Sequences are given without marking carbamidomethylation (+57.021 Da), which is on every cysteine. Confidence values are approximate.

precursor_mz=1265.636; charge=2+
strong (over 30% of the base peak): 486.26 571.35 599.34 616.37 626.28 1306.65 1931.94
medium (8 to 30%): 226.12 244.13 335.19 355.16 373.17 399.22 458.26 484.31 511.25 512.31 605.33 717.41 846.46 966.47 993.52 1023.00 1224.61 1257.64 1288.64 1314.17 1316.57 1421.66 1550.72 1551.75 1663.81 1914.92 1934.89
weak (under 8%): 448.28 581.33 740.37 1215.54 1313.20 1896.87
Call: DKEIIPGNLEDPSEFETPALSTK, probability 99%
Molecular formula: C111H176N26O41; Explained intensity: 81%; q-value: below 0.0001; Protein's organism: Homo sapiens; Neutral mass: 2529.257 Da; Order not shown by the fragments: D1-K2, P6-N8, E10-D11, P12-E14, P18-A19, S21-K23
Peaks accounted for:
| m/z | ion |
|---|---|
| 226.12 | b2-H2O+ |
| 244.13 | b2+ |
| 335.19 | y3+ |
| 355.16 | b3-H2O+ |
| 373.17 | b3+ |
| 448.28 | y4+ |
| 458.26 | a4+ |
| 484.31 | internal KEII |
| 486.26 | b4+ |
| 511.25 | internal PGNLE |
| 571.35 | a5+ |
| 581.33 | b5-H2O+ |
| 599.34 | b5+ |
| 616.37 | y6+ |
| 626.28 | internal PGNLED |
| 717.41 | y7+ |
| 846.46 | y8+ |
| 966.47 | y18++ |
| 993.52 | y9+ |
| 1023.00 | y19++ |
| 1224.61 | b11+ |
| 1288.64 | y12-H2O+ |
| 1306.65 | y12+ |
| 1550.72 | y14+ |
| 1663.81 | y15+ |
| 1931.94 | y18+ |

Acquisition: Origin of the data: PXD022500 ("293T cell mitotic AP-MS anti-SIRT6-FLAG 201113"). Material from Homo sapiens was analysed. Conditions of this sample: strain: HEK293T; material: cells; treatment: paclitaxel (mitotic arrest); time: mitosis; medium: DMEM with 10% fetal bovine serum; extract: anti-FLAG immunoprecipitation, in-gel digest. Proteolysis: trypsin. Note that the data were acquired on Q Exactive HF with HCD fragmentation.